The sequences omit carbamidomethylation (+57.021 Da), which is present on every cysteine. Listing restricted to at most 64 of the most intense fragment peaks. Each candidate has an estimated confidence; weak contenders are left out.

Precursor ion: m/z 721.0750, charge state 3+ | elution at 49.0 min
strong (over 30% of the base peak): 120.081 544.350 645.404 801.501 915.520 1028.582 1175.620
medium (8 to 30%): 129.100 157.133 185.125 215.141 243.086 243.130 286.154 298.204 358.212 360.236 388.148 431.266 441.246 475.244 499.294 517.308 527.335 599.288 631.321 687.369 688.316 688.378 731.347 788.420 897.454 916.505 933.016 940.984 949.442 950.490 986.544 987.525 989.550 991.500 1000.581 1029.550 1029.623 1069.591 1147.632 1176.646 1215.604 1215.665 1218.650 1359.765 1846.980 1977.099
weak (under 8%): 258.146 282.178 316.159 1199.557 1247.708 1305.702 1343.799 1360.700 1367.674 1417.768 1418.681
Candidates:
#1 AIIASDRSTLFANGVTLAGRK - almost certain
Molecular formula: C94H161N29O29; Calculated monoisotopic mass: 2160.2015 Da; Error: +0.8 ppm; Share of listed intensity explained: 46%; Order not shown by the fragments: A1-I2, I3-L10, G19-K21
Interpreted peaks:
120.08	imm F
129.10	y(1)-H2O
157.13	a(2)
185.13	b(2)
360.24	y(3)
431.27	y(4)
527.34	y(5)-NH3
544.35	y(5)
645.40	y(6)
801.50	y(8)
915.52	y(9)
1028.58	b(10)
1147.63	a(11)
1175.62	b(11)
1360.70	b(13)
1417.77	b(14)
1846.98	y(18)-NH3
1977.10	y(19)

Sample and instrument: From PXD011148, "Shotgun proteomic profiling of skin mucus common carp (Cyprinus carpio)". The biological source of the sample is Cyprinus carpio. The sample: material: skin mucus; treatment: Ichthyophthirius multifiliis exposure by cohabitation; time: 9 days post-exposure; group: exposed 9 days. Digestion: trypsin. Analysis was carried out on TripleTOF 5600.